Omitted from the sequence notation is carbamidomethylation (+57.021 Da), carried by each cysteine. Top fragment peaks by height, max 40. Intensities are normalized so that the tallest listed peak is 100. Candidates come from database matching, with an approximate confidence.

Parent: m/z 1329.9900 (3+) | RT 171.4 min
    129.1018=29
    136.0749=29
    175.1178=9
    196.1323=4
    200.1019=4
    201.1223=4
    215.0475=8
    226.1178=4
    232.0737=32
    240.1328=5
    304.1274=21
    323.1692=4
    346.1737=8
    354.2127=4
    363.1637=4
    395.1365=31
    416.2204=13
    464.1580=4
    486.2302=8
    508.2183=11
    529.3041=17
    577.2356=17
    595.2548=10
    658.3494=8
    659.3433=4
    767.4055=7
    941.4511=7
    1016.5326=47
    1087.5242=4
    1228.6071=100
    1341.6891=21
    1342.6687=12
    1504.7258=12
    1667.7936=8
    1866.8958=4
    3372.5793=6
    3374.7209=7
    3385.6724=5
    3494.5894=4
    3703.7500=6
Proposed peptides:
* ACYLSINPQKDETLETEKAQYYLPDGSTIEIGPSR as its M+1 isotope - 85%
* something else - 15%
Mods: only the fixed ones
Monoisotopic mass: 3985.9255 Da
Source protein: Alpha-centractin (ACTR1A, P61163)
Position in protein: 221-255
Peak identities:
m/z 1228.6071: y12
m/z 1016.5326: y10
m/z 232.0737: b2
m/z 395.1365: b3
m/z 136.0749: imm. Y
m/z 1341.6891: y13
m/z 529.3041: y5
m/z 577.2356: b5-H2O
m/z 416.2204: y4
m/z 508.2183: b4
m/z 595.2548: b5
m/z 175.1178: y1
m/z 658.3494: y6
m/z 1667.7936: y15
m/z 1087.5242: b19-H2O(2+)
m/z 201.1223: int. LS
m/z 363.1637: int. AQY
m/z 200.1019: y4-NH3(2+)
m/z 354.2127: int. PQK
m/z 226.1178: int. PQ
m/z 1866.8958: y17

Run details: Sample organism: Homo sapiens. The sample: strain: HUVEC (primary human umbilical vein endothelial cells); material: endothelial cells; treatment: interleukin 1-beta; extract: nuclear protein fraction; method: label-free DDA, Q Exactive. Proteins were subjected to digestion with trypsin. Precursors were fragmented using HCD.